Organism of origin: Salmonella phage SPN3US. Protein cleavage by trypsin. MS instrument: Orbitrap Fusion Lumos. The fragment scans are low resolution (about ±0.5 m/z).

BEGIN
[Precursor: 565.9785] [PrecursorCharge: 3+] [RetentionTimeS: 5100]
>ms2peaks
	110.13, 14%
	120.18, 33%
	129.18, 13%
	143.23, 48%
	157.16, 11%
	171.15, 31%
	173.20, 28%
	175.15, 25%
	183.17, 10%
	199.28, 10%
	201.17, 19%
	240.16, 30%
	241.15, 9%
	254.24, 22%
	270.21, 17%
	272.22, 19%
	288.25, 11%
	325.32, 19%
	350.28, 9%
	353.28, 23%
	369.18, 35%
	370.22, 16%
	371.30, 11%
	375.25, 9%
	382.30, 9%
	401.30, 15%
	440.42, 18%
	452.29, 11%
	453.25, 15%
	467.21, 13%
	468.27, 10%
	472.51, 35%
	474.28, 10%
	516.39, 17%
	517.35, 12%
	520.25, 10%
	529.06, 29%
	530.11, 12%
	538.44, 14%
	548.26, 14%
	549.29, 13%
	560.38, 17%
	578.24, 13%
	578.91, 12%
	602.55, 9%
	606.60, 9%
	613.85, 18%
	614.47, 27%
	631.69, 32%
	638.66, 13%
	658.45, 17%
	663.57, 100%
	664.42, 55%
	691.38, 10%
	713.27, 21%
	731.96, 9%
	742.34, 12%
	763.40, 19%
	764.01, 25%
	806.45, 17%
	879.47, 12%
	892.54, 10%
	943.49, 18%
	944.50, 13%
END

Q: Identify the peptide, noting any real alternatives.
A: {"GLTVVAVLHDINM[Oxidation]AAR": "almost certain"}

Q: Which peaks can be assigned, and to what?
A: y1 (175.15), y6 (691.38), y7 (806.45), y8 (943.49), y8^2 (472.51), y9^2 (529.06), y11^2 (613.85), y12^2 (663.57), y13^2 (713.27), y14^2 (763.40), b2 (171.15), b3 (272.22), y1-H2O (157.16), b3-H2O (254.24), b5-H2O (452.29), a2 (143.23), b4-H2O or y9^3 (353.28), y5 or y10^2 (578.24), imm. H (110.13), y8+i (944.50)

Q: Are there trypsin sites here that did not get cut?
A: Zero.

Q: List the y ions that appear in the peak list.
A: y1, y6, y7, y8, y9, y11, y12, y13 and y14.

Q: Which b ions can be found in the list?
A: b2 and b3.